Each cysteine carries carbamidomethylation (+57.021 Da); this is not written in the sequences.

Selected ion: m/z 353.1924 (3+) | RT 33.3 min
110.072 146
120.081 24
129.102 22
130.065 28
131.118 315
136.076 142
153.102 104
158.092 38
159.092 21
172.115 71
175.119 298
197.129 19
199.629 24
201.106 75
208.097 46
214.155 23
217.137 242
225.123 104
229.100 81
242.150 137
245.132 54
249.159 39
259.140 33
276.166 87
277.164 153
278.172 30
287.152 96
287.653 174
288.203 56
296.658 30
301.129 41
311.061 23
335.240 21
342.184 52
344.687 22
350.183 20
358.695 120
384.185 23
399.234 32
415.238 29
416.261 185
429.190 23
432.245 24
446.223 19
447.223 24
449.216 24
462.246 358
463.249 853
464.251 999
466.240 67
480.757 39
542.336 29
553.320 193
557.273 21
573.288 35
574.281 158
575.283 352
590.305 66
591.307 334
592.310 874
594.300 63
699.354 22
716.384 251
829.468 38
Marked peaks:
m/z 175.12: y1 +R
m/z 288.20: y2 +I
m/z 416.26: y3 +Q
m/z 553.32: y4 +H
m/z 277.16: y4²⁺
m/z 716.38: y5 +Y
m/z 358.70: y5²⁺
m/z 829.47: y6 +I
m/z 415.24: y6²⁺
m/z 480.76: y7²⁺ +M
m/z 229.10: b2 +PM
m/z 342.18: b3 +I
m/z 158.09: y1-NH3
m/z 399.23: y3-NH3
m/z 699.35: y5-NH3
m/z 350.18: y5-NH3²⁺
m/z 201.11: a2
m/z 429.19: int. YHQ
m/z 110.07: imm. H
m/z 136.08: imm. Y
Call: PMIYHQIR
Posterior probability: 99%
Modified residues: none
Formula: C48H76N14O11S
Monoisotopic mass: 1056.5539 Da
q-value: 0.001
Organism: Phaffia rhodozyma
Observed mass: 1056.555 Da
Residues the ladder does not order: none

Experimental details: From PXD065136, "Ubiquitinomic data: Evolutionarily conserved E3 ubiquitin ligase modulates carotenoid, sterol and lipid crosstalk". Taxon: Phaffia rhodozyma. Sample conditions: strain: CBS 6938; genotype: wild type; material: cells; time: 12 h culture; extract: K-ε-GG ubiquitin remnant peptide enrichment. The proteins were cleaved with trypsin. Peptides were fragmented with HCD and the spectra were recorded on Q Exactive HF-X.